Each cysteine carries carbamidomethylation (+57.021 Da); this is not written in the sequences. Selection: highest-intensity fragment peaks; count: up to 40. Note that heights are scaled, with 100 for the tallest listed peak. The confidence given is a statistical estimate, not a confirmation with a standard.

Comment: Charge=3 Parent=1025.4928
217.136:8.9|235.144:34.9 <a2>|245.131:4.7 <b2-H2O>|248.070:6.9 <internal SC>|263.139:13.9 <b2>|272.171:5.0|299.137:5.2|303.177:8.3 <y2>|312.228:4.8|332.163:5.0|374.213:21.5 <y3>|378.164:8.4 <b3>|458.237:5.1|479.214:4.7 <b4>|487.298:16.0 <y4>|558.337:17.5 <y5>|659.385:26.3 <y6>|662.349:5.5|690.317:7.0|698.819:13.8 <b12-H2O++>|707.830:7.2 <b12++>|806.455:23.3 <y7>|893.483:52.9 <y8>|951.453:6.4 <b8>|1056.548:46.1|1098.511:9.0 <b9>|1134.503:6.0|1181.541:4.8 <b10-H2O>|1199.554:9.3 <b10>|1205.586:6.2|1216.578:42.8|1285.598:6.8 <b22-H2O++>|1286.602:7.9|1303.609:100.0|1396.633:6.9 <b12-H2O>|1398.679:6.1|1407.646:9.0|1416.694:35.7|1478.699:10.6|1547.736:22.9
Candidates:
1. YVDTTEKNFTQSM[+15.9949]LISCFSFTALAQR (secure)
Chemical formula: C135H208N34O44S2 | Monoisotopic mass: 3073.4525 Da | Error: +1.3 ppm | Intensity explained: 47% | Bond coverage: 14 of 25 | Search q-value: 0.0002 | Protein match: Enoyl-[acyl-carrier-protein] reductase [NADH] (HYPDE_28668, N0B347) | Residues whose order the peaks leave open: Y1-V2, T5-N8, Q11-S12, M13-F18, Q25-R26

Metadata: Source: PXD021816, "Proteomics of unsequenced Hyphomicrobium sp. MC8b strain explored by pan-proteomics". The origin of the sample is Hyphomicrobium sp. MC8b. Recorded for this sample: strain: MC8b; material: cells; medium: mineral minimal medium; time: exponential phase; genome: PRJEB40967. Peptides were generated by digestion with trypsin. Spectra from Q Exactive HF.